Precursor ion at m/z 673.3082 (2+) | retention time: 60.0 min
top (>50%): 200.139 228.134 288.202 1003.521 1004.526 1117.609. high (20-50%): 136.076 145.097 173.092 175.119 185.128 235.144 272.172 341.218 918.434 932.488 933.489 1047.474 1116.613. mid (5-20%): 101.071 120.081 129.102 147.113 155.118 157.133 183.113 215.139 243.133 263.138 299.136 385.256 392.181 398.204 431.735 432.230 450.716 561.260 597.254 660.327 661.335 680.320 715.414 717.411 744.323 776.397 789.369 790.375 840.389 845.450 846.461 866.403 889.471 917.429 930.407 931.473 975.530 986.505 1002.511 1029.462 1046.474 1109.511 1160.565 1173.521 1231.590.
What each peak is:
- imm F, 120.08
- y1-H2O, 129.10
- a2, 145.10
- y1, 147.11
- b2, 173.09
- b4-H2O, 299.14
- b5-H2O, 398.20
- y5, 597.25
- y6-CH4SO, 680.32
- y6, 744.32
- y7-CH4SO, 866.40
- y7, 930.41
- y8, 1029.46
- y10, 1173.52
Interpretation: TAGSVWFSSEM[+15.9949]K
Match confidence: 90%
PTMs: oxidation on M11
Chemical formula: C59H88N14O20S
Mass error: -0.1 ppm
Share of listed intensity explained: 14%
Cleavages seen: 6 of 11
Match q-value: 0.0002
Neutral mass: 1344.602 Da
Order not fixed by the main ion series: T1-A2, G3-S4, S8-M11

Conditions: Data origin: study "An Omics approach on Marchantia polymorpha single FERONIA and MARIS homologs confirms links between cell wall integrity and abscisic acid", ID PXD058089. The sample comes from Marchantia polymorpha. Recorded for this sample: run type: fraction series; material: thallus with rhizoids; pooled conditions: Tak-1, Tak-2, Mpfer-1, Mpmri-1; extract: strong cation exchange fractionation; fraction: SCX fraction 6. Digestion enzyme: trypsin. The mass spectrometer used was Q Exactive Plus, with HCD as the fragmentation method.